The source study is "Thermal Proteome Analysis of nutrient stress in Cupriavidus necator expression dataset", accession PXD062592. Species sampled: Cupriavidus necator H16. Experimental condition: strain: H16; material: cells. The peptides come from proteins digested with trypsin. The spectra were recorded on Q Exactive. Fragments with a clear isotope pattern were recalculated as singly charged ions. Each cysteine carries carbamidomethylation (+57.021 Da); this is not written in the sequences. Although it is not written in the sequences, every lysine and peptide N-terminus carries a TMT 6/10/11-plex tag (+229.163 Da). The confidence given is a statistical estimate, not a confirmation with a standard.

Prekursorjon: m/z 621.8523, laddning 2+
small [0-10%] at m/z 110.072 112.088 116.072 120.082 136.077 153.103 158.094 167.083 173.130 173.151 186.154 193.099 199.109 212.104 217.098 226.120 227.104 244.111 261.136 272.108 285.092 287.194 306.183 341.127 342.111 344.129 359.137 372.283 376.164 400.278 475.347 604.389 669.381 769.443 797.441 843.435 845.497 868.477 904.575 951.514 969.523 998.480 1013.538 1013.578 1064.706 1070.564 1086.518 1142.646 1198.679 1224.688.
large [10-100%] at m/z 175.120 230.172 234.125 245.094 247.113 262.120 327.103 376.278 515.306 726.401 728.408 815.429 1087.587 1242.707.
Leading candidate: GIDGPGAATVR
Posterior probability: 99%
Mods: only the fixed ones
Molecular formula: C50[13C]4H92N15[15N]O17
Bonds covered: 9 of 10
Organism: Cupriavidus necator
Precursor neutral mass: 1241.690 Da
Order not shown by the fragments: G4-P5
Annotated peaks: 112.088: Imm-R-NH3, 158.094: y1-NH3, 175.120: y1, 212.104: int. GPG, 226.120: int. PGA, 230.172: whole tag, 287.194: b1, 372.283: a2, 400.278: b2, 515.306: b3, 669.381: b5, 726.401: b6, 728.408: y8, 769.443: a7, 797.441: b7, 843.435: y9, 868.477: b8, 951.514: b9-H2O, 969.523: b9, 1242.707: p